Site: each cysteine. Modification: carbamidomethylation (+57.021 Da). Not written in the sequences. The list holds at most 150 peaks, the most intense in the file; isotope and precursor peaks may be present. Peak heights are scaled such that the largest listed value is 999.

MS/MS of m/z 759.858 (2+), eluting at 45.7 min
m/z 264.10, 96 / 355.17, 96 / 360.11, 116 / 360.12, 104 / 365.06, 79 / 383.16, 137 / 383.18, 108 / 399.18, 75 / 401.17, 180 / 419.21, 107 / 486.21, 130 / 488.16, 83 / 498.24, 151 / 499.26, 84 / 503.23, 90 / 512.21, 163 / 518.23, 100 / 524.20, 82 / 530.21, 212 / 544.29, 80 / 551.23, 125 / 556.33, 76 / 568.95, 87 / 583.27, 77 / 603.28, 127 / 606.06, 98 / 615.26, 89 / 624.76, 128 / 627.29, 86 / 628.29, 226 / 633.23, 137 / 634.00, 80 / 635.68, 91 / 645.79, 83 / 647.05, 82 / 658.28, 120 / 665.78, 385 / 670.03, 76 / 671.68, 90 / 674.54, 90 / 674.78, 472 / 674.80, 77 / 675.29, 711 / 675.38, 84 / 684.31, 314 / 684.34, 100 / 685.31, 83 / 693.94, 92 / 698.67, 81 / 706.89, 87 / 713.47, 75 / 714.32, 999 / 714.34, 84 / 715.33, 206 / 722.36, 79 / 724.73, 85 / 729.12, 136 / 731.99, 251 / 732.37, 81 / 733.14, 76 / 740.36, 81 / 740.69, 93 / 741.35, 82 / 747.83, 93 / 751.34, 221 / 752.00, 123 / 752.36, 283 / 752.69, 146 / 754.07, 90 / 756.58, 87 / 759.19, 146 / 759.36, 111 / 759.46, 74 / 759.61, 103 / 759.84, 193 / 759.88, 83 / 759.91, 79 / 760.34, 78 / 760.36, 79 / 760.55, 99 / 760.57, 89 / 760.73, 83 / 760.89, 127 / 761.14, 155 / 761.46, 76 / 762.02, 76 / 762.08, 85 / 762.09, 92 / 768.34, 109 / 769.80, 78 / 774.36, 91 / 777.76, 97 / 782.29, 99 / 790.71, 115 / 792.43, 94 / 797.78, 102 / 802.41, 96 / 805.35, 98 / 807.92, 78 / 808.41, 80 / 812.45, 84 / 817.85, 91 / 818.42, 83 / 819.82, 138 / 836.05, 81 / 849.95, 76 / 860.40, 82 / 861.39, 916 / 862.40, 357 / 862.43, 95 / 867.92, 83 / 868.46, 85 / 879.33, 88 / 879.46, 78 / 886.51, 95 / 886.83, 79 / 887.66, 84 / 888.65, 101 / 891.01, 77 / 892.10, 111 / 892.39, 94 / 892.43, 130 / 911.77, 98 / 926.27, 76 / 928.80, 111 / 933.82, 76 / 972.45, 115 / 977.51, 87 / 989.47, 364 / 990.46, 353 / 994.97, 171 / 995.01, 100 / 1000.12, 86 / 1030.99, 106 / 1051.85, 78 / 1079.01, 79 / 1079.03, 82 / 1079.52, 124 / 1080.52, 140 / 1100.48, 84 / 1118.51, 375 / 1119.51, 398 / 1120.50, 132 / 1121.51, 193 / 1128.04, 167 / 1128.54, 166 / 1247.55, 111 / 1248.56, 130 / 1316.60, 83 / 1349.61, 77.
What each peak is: 498.24 is y4 | 627.29 is y5 +E | 714.32 is y6 +S | 861.39 is y7 +F | 989.47 is y8 +Q | 1118.51 is y9 +E | 1247.55 is y10 +E | 675.29 is y11^2+ +T | 401.17 is b4 | 530.21 is b5 +E | 658.28 is b6 +Q | 805.35 is b7 +F | 892.43 is b8 +S | 972.45 is y8-17 | 1100.48 is y9-18 | 665.78 is y11-18^2+ | 722.36 is y12-18^2+ | 383.16 is b4-18 | 512.21 is b5-18 | 862.40 is y7 iso1
Suggested sequence: GITEEQFSEFFGK, 0.99
Matched intensity: 28%
Bonds covered: 8 of 12
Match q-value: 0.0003
Protein match: Polyadenylate-binding protein (PABP1D, A0AA51UD16)
Precursor neutral mass: 1517.701 Da

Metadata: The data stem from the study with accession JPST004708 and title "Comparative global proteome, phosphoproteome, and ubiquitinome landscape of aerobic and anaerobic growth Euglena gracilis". Sample species: Euglena gracilis. Sample conditions: strain: NIES-48; material: cells; treatment: anaerobic (sealed, dark, no shaking, 2 days); medium: nitrogen-free modified Cramer-Myers medium pH 3.5; extract: K-epsilon-GG ubiquitin remnant peptide enrichment; method: timsTOF HT, 60 min gradient, DDA. The digesting enzyme was trypsin. Fragment m/z values are accurate only to about 0.5.